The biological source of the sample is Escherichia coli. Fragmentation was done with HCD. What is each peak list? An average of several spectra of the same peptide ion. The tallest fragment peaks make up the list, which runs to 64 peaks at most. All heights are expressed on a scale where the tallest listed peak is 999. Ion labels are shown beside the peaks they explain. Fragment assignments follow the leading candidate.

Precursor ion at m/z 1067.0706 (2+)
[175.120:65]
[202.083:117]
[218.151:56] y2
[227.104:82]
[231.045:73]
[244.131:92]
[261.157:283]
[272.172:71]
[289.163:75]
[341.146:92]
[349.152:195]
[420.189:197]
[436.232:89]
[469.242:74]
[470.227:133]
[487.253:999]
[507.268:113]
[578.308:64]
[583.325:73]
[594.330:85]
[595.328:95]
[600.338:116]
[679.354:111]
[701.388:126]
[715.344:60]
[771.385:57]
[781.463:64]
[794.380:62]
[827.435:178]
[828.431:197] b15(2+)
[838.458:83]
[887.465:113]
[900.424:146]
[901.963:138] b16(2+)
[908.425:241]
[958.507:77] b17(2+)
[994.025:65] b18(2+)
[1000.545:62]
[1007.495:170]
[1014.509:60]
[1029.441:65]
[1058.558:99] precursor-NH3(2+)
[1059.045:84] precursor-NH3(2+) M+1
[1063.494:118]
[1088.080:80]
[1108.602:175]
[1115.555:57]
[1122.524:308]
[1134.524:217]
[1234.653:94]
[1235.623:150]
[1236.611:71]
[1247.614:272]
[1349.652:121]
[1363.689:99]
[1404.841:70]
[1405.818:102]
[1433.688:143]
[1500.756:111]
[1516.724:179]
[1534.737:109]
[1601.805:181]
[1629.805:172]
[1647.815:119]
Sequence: KADENDIRLPGEVAFFIAK
Confidence in the match: low
Competing matches: YLGGEELTEAEIKGALRQR, very low
More than one peptide fits the precursor and some of the fragments.